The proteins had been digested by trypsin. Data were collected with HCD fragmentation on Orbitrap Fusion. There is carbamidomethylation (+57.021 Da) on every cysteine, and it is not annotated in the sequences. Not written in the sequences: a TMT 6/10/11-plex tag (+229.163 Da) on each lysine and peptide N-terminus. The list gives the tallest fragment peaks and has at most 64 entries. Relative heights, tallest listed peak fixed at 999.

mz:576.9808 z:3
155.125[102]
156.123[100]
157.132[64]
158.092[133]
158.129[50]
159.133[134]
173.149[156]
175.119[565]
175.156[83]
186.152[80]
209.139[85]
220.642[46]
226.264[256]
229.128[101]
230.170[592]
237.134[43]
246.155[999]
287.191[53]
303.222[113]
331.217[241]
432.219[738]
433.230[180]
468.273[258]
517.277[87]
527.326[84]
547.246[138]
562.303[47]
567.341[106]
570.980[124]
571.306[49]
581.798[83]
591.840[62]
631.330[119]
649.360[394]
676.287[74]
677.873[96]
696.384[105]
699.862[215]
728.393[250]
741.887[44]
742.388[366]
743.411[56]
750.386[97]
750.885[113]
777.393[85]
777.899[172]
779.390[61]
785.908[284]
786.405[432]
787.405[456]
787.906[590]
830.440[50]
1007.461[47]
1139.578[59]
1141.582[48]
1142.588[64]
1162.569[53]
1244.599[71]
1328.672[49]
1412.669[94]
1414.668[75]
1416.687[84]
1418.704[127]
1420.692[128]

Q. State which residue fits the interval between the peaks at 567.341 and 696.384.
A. Between the peaks lies a gap of 129.043, matching glutamate (E), for which the residue mass is 129.043.

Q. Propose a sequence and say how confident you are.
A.
* THVEKEDGEAR	99%

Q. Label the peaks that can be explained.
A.
mz,ion
158.092,y1-NH3+
175.119,y1+
209.139,internal HV-CO
229.128,y2-NH3+
230.170,tag ion
237.134,internal HV
246.155,y2+
303.222,a1+
331.217,b1+
432.219,y4+
468.273,b2+
517.277,y7++
527.326,b5++
547.246,y5+
567.341,b3+
570.980,prec-H2O+++
571.306,prec-NH3+++
581.798,y8++
591.840,b6++
631.330,y9++
649.360,b7++
676.287,y6+
677.873,b8++
696.384,b4+
699.862,y10++
742.388,b9++